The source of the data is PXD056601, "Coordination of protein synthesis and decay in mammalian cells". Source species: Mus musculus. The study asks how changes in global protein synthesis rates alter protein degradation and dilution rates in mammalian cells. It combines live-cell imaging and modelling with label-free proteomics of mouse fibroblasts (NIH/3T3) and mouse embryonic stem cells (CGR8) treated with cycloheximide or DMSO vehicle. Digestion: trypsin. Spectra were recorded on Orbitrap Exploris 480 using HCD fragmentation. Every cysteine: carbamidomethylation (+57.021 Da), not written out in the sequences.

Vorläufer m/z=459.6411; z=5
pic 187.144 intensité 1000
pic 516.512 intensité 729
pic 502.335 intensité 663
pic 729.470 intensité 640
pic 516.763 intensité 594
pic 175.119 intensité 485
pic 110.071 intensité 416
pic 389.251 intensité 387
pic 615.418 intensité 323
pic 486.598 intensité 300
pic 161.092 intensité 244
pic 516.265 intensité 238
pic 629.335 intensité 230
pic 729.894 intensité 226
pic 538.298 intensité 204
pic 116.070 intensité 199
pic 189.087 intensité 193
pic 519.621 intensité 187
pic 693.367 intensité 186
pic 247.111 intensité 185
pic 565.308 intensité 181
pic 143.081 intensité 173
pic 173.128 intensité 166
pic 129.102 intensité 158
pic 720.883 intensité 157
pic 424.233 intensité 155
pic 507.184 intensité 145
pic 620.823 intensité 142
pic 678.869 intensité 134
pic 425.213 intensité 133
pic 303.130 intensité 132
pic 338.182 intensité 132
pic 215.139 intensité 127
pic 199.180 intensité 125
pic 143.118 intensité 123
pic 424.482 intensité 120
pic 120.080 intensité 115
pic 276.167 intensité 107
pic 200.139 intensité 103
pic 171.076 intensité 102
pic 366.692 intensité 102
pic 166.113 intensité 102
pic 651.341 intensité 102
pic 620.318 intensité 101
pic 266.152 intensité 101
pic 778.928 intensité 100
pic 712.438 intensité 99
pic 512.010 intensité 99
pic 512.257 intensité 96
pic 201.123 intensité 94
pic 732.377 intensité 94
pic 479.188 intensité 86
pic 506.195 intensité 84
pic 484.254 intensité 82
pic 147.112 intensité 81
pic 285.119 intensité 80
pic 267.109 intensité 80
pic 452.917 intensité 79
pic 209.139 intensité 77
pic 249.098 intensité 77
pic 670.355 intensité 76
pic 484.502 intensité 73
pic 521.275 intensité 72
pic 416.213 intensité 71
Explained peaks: 187.144: a2, 175.119: y1, 110.071: Imm-H, 486.598: y12³⁺, 629.335: y10²⁺, 519.621: y13³⁺, 565.308: y14³⁺, 720.883: y12-NH3²⁺, 620.823: y10-NH3²⁺, 678.869: y11²⁺, 338.182: internal HVT, 215.139: b2, 166.113: y2²⁺, 651.341: y16³⁺, 266.152: y4²⁺, 778.928: y13²⁺, 452.917: y11³⁺, 670.355: y11-NH3²⁺, 521.275: y8-NH3²⁺
Candidates, best first: {"TLQEEHVTVAQLREEAERR": 0.99}
Elemental formula: C95H160N32O34; Monoisotopic mass: 2293.1775 Da; Precursor error: -3.6 ppm; Intensity explained: 33%; Backbone bonds with an ion: 10 of 18; Protein match: Plectin (Plec, Q9QXS1); Protein positions: 1740-1758; Taxon: Mus musculus; Observed mass: 2293.169 Da; Residues whose order the peaks leave open: T1-L2, A10-E15, A16-E17